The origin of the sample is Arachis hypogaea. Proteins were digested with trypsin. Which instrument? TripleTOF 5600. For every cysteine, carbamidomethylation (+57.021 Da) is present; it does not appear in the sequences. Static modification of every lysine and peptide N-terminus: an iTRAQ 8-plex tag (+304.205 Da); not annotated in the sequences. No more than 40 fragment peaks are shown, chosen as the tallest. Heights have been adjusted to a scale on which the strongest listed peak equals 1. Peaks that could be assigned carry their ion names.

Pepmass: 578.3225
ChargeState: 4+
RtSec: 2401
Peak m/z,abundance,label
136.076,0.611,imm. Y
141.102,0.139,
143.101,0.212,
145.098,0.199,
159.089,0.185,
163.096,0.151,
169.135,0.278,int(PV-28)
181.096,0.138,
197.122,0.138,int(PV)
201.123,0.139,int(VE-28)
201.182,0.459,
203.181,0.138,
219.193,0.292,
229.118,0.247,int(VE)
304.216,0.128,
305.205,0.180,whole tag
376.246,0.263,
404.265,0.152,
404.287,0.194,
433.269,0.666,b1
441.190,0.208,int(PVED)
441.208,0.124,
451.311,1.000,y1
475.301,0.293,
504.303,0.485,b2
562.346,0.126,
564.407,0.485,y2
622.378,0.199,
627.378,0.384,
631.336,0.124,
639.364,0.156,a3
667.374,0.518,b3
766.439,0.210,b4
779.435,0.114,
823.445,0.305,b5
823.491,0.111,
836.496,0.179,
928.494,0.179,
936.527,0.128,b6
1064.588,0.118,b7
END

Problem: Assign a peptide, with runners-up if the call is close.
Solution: QAYVGLQEPVEDLLK - 99%

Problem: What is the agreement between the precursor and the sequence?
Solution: theoretical_mz=578.3346; error=-20.9 ppm.

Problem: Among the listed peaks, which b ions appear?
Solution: b1, b2, b3, b4, b5, b6 and b7.

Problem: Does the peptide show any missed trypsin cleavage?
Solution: Missed cleavages: none.